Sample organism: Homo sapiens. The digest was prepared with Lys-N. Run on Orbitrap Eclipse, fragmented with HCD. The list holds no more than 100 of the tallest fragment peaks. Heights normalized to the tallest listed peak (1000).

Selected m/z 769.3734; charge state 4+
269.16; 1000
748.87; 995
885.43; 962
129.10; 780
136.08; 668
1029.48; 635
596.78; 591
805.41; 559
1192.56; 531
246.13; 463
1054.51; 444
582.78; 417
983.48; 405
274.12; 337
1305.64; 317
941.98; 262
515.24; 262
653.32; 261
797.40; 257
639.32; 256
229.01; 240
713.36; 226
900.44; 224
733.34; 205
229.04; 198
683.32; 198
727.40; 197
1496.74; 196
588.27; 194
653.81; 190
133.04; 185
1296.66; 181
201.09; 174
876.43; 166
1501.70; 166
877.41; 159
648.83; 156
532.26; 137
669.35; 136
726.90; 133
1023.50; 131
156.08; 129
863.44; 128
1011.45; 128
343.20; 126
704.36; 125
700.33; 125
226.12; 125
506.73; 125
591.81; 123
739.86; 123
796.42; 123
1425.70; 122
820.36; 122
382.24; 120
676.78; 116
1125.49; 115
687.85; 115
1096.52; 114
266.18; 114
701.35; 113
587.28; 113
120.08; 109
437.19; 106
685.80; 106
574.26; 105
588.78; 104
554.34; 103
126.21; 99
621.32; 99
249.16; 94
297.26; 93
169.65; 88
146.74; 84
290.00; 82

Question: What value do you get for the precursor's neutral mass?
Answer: Taking the proton mass 1.00728 off the m/z and then multiplying by 4 gives 3073.464 Da.

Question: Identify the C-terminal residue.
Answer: That is leucine or isoleucine (L/I).

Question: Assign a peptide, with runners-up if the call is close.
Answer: KVDKNDEAEYIC(cam)IAENKAGEQDATIHL - firm

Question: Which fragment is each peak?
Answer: [(133.04, "imm(C(cam))"), (136.08, "imm(Y)"), (201.09, "EA internal"), (246.13, "IC(cam)-CO internal"), (269.16, "y2+"), (274.12, "IC(cam) internal"), (343.20, "b3+"), (382.24, "y3+"), (437.19, "YIC(cam) internal"), (506.73, "b9-NH3++"), (515.24, "b9++"), (554.34, "y5+"), (588.27, "b10-NH3++"), (591.81, "y11++"), (596.78, "b10++"), (648.83, "y12++"), (653.32, "b11++"), (669.35, "y6+"), (704.36, "y13-H2O++"), (713.36, "y13++"), (733.34, "b12++"), (739.86, "y14-H2O++"), (748.87, "y14++"), (796.42, "y15-H2O++"), (797.40, "y7+"), (805.41, "y15++"), (876.43, "y16-H2O++"), (885.43, "y16++"), (900.44, "b8+"), (941.98, "y17++"), (983.48, "y9+"), (1023.50, "y18++"), (1029.48, "b9+"), (1054.51, "y10+"), (1192.56, "b10+"), (1296.66, "y12+"), (1305.64, "b11+"), (1425.70, "y13+"), (1496.74, "y14+")]

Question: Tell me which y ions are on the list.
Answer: y2, y3, y5, y6, y7, y9, y10, y11, y12, y13, y14, y15, y16, y17 and y18.

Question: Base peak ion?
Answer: m/z 269.16 is identified as y2+, representing the last 2 residues (HL), charge 1+.